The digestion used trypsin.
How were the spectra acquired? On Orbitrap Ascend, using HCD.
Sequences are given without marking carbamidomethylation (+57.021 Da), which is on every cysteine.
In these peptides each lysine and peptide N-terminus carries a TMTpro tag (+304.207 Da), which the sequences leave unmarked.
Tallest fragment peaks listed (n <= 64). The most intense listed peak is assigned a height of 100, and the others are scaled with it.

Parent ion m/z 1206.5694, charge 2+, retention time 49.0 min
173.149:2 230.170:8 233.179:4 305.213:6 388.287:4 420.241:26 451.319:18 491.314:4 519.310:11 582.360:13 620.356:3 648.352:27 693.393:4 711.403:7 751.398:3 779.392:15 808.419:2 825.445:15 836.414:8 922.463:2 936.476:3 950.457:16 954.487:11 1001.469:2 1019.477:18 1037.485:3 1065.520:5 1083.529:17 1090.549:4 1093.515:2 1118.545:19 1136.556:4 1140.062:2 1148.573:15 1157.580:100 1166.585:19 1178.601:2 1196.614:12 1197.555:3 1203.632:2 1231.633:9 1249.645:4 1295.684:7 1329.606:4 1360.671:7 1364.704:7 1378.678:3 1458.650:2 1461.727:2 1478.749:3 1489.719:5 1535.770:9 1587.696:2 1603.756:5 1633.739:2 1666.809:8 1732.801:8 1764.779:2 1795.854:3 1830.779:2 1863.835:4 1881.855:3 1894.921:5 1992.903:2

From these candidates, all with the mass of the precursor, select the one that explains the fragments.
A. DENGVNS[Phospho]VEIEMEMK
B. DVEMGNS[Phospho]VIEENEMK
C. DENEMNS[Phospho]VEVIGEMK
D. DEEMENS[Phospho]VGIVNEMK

(B)
The counts of b and y ions that match are 7 for A, 21 for B, 8 for C and 11 for D.

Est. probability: 0.99
Peak labels: 451.319 -> y1, 582.360 -> y2, 711.403 -> y3, 825.445 -> y4, 954.487 -> y5, 1083.529 -> y6, 1196.614 -> y7, 1295.684 -> y8, 1633.739 -> y11, 1764.779 -> y12, 1992.903 -> y14, 420.241 -> b1, 519.310 -> b2, 648.352 -> b3, 779.392 -> b4, 836.414 -> b5, 950.457 -> b6, 1329.606 -> b9, 1458.650 -> b10, 1587.696 -> b11, 1830.779 -> b13, 693.393 -> y3-H2O, 808.419 -> y4-NH3, 936.476 -> y5-H2O, 1065.520 -> y6-H2O, 1178.601 -> y7-H2O, 1364.704 -> y9-H3PO4, 1478.749 -> y10-H3PO4, 1535.770 -> y11-H3PO4, 1666.809 -> y12-H3PO4, 1795.854 -> y13-H3PO4, 1894.921 -> y14-H3PO4, 1019.477 -> b7-H3PO4, 1118.545 -> b8-H3PO4, 1231.633 -> b9-H3PO4, 1360.671 -> b10-H3PO4, 1489.719 -> b11-H3PO4, 1603.756 -> b12-H3PO4, 1732.801 -> b13-H3PO4, 1863.835 -> b14-H3PO4, 491.314 -> a2, 620.356 -> a3, 751.398 -> a4, 922.463 -> a6, 1157.580 -> p-H3PO4++, 1197.555 -> p-H2O++, 305.213 -> intact tag